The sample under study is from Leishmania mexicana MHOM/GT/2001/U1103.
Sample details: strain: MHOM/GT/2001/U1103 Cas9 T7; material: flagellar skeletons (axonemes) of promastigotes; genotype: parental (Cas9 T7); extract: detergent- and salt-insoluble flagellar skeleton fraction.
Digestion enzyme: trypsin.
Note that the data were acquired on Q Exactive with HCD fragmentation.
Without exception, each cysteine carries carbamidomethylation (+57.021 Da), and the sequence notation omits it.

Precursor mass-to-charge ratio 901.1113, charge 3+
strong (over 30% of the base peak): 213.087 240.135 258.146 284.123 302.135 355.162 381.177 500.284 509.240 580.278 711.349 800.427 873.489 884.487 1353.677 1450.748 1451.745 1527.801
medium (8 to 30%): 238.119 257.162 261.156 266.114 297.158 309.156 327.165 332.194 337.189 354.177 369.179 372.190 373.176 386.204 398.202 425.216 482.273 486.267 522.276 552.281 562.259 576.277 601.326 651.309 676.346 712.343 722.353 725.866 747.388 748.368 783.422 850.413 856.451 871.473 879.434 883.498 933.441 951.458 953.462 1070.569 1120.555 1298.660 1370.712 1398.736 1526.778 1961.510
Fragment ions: y2 +NK at 261.156; y3 +A at 332.194; y5 +PA at 500.284; y6 +T at 601.326; y8 +AQ at 800.427; y9 +A at 871.473; y11 +QA at 1070.569; y14 +PAD at 1353.677; y15 +P at 1450.748; y15++ at 725.866; b3 +ETA at 302.135; b4 +A at 373.176; y4-NH3 at 386.204; b2-H2O at 213.087; b3-H2O at 284.123; b4-H2O at 355.162; int AAP at 240.135; int NPP at 309.156; int QTP at 327.165; int APAP at 337.189; int PAAN at 354.177; int AAQT at 372.190; int PPAD at 381.177; int AQTP at 398.202; int PAANA at 425.216; int PPADQ at 509.240; int PPADQA at 580.278; y15 isotope at 1451.745
Suggested sequence: ETAAPAPAANATANPPADQAAAQTPAANK
Assignment confidence: high, 90%
Molecular formula: C113H181N35O42 | Protein: NTF2 domain-containing protein (LMXM_18_0300, E9ARG7) | Position in protein: 175-203 | Organism: Leishmania mexicana | Order not fixed by the main ion series: E1-A3, P5-N14, P16-D18, Q19-A20, A22-Q23, P25-A26, N28-K29